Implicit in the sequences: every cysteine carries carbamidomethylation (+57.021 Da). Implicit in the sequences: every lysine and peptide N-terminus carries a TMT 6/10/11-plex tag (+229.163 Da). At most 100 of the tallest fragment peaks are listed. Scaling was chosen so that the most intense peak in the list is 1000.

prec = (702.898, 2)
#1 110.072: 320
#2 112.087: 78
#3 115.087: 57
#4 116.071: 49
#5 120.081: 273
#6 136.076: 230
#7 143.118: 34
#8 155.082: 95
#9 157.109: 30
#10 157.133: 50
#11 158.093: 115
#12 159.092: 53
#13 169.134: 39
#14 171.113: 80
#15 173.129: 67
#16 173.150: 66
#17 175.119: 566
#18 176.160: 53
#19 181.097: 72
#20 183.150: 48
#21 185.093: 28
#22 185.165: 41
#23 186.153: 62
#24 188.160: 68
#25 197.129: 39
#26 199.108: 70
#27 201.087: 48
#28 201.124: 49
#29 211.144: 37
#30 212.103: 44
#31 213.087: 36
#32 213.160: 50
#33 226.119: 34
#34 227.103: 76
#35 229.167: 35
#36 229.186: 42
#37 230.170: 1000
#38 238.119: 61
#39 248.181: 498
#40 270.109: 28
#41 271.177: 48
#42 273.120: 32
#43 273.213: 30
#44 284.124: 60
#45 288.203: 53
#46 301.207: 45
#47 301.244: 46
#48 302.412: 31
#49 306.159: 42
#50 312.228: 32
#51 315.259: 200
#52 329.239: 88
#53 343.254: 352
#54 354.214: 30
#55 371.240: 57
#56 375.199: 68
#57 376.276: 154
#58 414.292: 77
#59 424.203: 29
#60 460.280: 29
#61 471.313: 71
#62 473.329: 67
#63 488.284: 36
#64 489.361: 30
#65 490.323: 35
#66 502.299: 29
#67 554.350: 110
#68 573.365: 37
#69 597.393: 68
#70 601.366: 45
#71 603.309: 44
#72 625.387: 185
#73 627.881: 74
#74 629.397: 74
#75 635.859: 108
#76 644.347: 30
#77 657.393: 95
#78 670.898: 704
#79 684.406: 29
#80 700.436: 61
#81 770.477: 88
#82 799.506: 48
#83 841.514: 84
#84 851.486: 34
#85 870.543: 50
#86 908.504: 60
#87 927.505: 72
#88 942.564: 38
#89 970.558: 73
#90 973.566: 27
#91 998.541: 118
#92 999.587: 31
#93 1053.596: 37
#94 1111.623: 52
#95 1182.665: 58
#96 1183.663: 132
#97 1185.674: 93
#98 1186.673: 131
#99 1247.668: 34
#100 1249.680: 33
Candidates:
1. LAGWLAEM(+15.99)LR [high]
Mods: oxidation on M8
Chemical formula: C61[13C]4H106N15[15N]O16S
Theoretical neutral mass: 1403.7798 Da
Explained intensity: 44%
Backbone bonds with an ion: 9 of 9
Neutral mass: 1403.781 Da
Stretches of unproven order: none
Fragment annotation: 175.119 = y1 +R, 288.203 = y2 +L, 343.254 = b1 +L, 414.292 = b2 +A, 471.313 = b3 +G, 657.393 = b4 +W, 770.477 = b5 +L, 841.514 = b6 +A, 970.558 = b7 +E, 157.109 = y1-H2O, 158.093 = y1-NH3, 271.177 = y2-NH3, 371.240 = y3-CH4SO, 684.406 = y6-CH4SO, 927.505 = y8-CH4SO, 998.541 = y9-CH4SO, 1053.596 = b8-CH4SO, 315.259 = a1, 629.397 = a4, 942.564 = a7, 670.898 = parent-CH4SO^2, 112.087 = immonium R-NH3, 159.092 = immonium W, 230.170 = whole tag
Apparently also in the isolation window: LPNAPEGPTEAVVLVVDR (3+, m/z 702.40): 488.284 = y4, 554.350 = b3, 601.366 = y5, 625.387 = b4, 700.436 = y6, 799.506 = y7, 851.486 = b6, 870.543 = y8, 908.504 = b7, 999.587 = y9

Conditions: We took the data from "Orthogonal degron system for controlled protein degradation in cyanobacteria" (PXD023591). Sampled organism(s): Synechococcus elongatus PCC 7942 = FACHB-805. Acetone precipitation, TFE-assisted reduction/alkylation, trypsin/LysC digestion, C18 StageTip cleanup, TMT labelling and pooling; nanoLC C18 125-min gradient on Q Exactive HF-X, top-15 HCD DDA. Sample conditions: strain: PCC 7942; method: TMT labelling, nanoLC-MS/MS Q Exactive HF-X, HCD DDA; mixed conditions: uninduced, 2 h induced, 4 h induced degron system (3 replicates each). The protein sample was treated with trypsin for digestion.